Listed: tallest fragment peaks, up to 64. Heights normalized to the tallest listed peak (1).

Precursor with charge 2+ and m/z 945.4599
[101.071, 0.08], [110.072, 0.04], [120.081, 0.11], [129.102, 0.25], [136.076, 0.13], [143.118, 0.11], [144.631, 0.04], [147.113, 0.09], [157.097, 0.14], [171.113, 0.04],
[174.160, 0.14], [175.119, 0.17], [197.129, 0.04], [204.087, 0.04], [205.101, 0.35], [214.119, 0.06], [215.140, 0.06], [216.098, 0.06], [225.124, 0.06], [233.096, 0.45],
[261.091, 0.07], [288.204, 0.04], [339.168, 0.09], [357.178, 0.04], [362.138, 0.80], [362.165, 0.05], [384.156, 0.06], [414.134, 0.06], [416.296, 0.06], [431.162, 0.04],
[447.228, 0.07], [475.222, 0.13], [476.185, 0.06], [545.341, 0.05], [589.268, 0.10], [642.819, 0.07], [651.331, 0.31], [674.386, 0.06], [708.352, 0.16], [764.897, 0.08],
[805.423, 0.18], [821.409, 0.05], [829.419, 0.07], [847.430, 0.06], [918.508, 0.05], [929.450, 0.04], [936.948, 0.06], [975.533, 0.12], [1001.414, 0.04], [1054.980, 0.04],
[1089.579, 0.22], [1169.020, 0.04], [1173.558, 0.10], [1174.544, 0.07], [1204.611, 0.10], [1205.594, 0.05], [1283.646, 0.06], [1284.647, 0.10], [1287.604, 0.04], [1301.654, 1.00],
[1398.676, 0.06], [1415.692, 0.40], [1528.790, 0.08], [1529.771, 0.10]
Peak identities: {"129.102": "y1-H2O", "143.118": "internal GI-CO", "147.113": "y1", "171.113": "internal GI", "205.101": "a2", "233.096": "b2", "261.091": "internal ME", "339.168": "internal EIN-H2O", "357.178": "internal EIN", "362.138": "b3", "416.296": "y3", "447.228": "a4", "475.222": "b4", "545.341": "y4", "589.268": "b5", "642.819": "y11-NH3²⁺", "651.331": "y11²⁺", "674.386": "y5", "708.352": "y12²⁺", "764.897": "y13²⁺", "805.423": "y6", "829.419": "y14²⁺", "918.508": "y7", "936.948": "precursor-NH3²⁺", "975.533": "y8", "1089.579": "y9", "1204.611": "y10", "1283.646": "y11-H2O", "1301.654": "y11", "1398.676": "y12-NH3", "1415.692": "y12", "1528.790": "y13"}
Candidate peptides:
- TMEINPDNGIMEELRK (secure, 99%)
Modifications: none; Calculated mass: 1888.9023 Da; Error: +1.6 ppm; Intensity explained: 72%; Bonds covered: 13 of 15; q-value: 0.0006; Stretches of unproven order: T1-M2, L14-R15

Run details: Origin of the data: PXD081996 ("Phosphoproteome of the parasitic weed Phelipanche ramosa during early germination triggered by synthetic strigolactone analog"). The study examines protein phosphorylation changes in conditioned seeds of the root parasitic weed branched broomrape during early germination induced by the synthetic strigolactone analog rac-GR24. Conditioned seeds were treated with GR24 or water for 30 min and 6 h, and peptides before and after phosphopeptide enrichment were profiled. Only one run is deposited here. Sample conditions: organism: Phelipanche ramosa; material: seeds. Digestion enzyme: trypsin. Instrument: Orbitrap Exploris 240 (fragmentation by HCD).